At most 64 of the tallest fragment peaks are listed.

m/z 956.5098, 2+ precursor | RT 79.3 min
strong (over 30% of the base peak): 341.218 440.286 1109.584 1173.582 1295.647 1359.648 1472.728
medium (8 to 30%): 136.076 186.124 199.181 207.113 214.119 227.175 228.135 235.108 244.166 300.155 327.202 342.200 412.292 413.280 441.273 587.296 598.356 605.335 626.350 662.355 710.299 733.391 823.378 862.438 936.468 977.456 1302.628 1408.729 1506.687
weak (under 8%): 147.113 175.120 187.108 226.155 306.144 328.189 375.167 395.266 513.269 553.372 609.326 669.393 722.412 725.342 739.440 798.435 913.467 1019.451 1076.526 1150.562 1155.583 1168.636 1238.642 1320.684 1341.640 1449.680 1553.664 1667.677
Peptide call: IINVIGEPVDEAGPM(ox)LTK (high, 99%)
Mods: oxidation on M15
Molecular formula: C84H142N20O28S
Calculated monoisotopic mass: 1911.0023 Da
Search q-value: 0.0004
Residues the ladder does not order: P14-T17
Fragment ions:
y1	147.113
internal NV-CO	186.124
a2	199.181
internal NV	214.119
b2	227.175
internal IN	228.135
internal IGE	300.155
internal INV	327.202
b3	341.218
a4	412.292
b4	440.286
b5	553.372
y11(2+)	587.296
y6-CH4SO	598.356
y5	605.335
y6	662.355
y7-CH4SO	669.393
b7-NH3	722.412
y7	733.391
b7	739.440
y8-CH4SO	798.435
y8	862.438
y9-CH4SO	913.467
y9	977.456
y10	1076.526
y11-CH4SO	1109.584
y11	1173.582
y13-CH4SO	1295.647
y12	1302.628
y13-H2O	1341.640
y13	1359.648
y14-CH4SO	1408.729
y14	1472.728

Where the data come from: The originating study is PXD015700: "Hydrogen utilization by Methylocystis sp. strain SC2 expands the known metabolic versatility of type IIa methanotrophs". The analysed material came from Methylocystis hydrogenophila. Experimental condition: strain: SC2; material: cells. The proteins were cleaved with trypsin. Recorded on Q Exactive.